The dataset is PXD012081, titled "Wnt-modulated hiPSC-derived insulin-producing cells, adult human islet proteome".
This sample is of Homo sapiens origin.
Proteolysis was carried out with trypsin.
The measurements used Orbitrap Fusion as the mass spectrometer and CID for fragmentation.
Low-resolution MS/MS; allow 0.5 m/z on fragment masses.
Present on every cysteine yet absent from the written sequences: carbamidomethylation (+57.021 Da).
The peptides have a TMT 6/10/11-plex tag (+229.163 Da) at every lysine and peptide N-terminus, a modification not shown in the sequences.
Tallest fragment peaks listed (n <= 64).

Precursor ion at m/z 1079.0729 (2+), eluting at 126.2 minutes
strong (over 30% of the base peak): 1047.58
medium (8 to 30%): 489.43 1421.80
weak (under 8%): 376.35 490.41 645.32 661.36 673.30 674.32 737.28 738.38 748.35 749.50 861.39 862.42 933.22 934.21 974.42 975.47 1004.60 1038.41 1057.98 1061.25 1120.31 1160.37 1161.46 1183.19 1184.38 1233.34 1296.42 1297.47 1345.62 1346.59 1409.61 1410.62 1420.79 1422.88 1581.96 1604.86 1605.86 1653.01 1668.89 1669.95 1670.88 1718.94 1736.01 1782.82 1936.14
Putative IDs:
1. EM[Oxidation]ACPYSVLISGDIK (prob. 90%)
Elemental formula: C89[13C]8H159N19[15N]2O29S2; Monoisotopic mass: 2156.1263 Da; Backbone bonds with an ion: 6 of 14; Protein match: Protein FAM98B (FAM98B, Q52LJ0); Position in protein: 90-104; Species: Homo sapiens
Peak assignments: 489.43: y2, 661.36: y4, 748.35: y5, 861.39: y6, 974.42: y7, 1420.79: y11, 737.28: b4, 490.41: y2 isotope, 738.38: b4 isotope, 749.50: y5 isotope